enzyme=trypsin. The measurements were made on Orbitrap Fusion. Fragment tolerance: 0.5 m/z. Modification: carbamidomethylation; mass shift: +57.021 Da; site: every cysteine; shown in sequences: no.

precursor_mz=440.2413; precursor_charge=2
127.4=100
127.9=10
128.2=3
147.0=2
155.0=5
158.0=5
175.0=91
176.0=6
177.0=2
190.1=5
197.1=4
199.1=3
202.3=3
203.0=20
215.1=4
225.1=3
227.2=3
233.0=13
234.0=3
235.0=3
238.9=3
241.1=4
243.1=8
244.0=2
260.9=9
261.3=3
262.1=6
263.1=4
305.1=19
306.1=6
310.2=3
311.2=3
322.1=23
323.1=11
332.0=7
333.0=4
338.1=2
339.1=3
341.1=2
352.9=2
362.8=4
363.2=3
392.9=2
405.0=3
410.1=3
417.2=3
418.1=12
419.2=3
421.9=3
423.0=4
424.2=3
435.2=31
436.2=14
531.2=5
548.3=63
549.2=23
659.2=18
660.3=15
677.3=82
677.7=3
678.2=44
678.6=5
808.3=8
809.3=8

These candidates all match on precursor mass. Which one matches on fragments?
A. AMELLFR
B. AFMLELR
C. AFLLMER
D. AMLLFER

A

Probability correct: 0.99
Peak assignments: 158.0 [y1-NH3]; 175.0 [y1 or a2]; 203.0 [b2]; 305.1 [y2-NH3]; 322.1 [y2]; 332.0 [b3]; 418.1 [y3-NH3]; 419.2 [y3-NH3 iso1]; 435.2 [y3]; 548.3 [y4]; 549.2 [y4 iso1]; 659.2 [y5-H2O]; 677.3 [y5]; 808.3 [y6]